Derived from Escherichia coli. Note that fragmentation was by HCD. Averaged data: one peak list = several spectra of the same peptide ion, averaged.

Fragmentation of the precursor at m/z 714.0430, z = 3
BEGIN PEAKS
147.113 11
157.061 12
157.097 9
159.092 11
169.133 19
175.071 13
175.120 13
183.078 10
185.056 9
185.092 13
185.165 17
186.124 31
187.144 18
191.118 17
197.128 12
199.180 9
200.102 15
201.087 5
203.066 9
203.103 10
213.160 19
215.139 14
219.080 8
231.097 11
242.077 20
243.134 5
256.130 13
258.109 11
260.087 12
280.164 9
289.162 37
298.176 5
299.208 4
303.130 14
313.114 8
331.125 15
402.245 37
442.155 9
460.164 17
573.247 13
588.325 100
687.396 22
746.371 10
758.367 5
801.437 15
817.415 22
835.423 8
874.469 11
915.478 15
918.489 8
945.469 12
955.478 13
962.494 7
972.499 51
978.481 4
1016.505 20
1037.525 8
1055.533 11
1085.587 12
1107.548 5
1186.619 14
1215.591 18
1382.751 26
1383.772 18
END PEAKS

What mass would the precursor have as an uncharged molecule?
By the relation M = (m/z − 1.00728) × 3, M is 2139.107 Da.

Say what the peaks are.
159.092 immonium W, 169.133 internal-PV-CO, 175.071 a2+, 175.120 y1+, 183.078 internal-AE-H2O, 185.056 b2-H2O+, 186.124 internal-GK, 187.144 internal-TI-CO, 197.128 internal-PV, 201.087 internal-AE, 203.066 b2+, 215.139 internal-TI, 242.077 b3-H2O+, 243.134 internal-EL, 258.109 internal-GAE, 260.087 b3+, 280.164 internal-PVT-H2O, 289.162 y3+, 298.176 internal-PVT, 299.208 internal-LGK, 303.130 a4+, 313.114 b4-H2O+, 331.125 b4+, 402.245 y4+, 442.155 b5-H2O+, 460.164 b5+, 573.247 b6+, 588.325 y5+, 687.396 y6+, 758.367 b8+, 801.437 y7+, 915.478 y8+, 955.478 y9-NH3+, 972.499 y9+, 1037.525 b11-H2O+, 1055.533 b11+, 1085.587 y10+, 1382.751 y13+, 1383.772 y13+ isotope

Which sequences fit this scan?
N(deam)SGAELGKPVTIGNNVWIGGR
Posterior probability: 0.99